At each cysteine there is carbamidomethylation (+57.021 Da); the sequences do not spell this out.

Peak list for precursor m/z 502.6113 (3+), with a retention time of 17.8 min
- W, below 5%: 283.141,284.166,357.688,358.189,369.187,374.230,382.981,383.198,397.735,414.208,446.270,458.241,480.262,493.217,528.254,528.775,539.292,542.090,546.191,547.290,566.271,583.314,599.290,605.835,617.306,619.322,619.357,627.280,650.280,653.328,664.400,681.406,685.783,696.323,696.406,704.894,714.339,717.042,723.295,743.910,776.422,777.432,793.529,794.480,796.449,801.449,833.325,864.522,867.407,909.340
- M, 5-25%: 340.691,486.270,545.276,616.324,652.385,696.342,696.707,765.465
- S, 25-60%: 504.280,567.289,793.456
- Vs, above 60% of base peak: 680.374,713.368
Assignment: PSRPEIIPANQQR
Match confidence: 99%
Runners-up: none found
Modifications: none | Mass error: +0.7 ppm | Explained intensity: 68% | Backbone bonds with an ion: 7 of 12 | Organism: Brucella abortus | Neutral mass: 1504.812 Da | Stretches of unproven order: S2-R3, P4-E5, N10-R13
Fragment ions: y4 545.276, y5 616.324, y6 713.368, y10++ 583.314, y12++ 704.894, b5 567.289, b6 680.374, b6++ 340.691, b7 793.456, y3-NH3 414.208, y4-NH3 528.254, y5-NH3 599.290, y6-NH3 696.342, b7-NH3 776.422, a5 539.292, a7 765.465, internal PAN 283.141

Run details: The sample is from Brucella abortus. Sample details: material: cell lysate; extract: Strep-tag affinity pull-down of MpcA (MagStrep XT beads). Peptides were produced with trypsin as the protease. The instrument in this experiment was timsTOF Pro.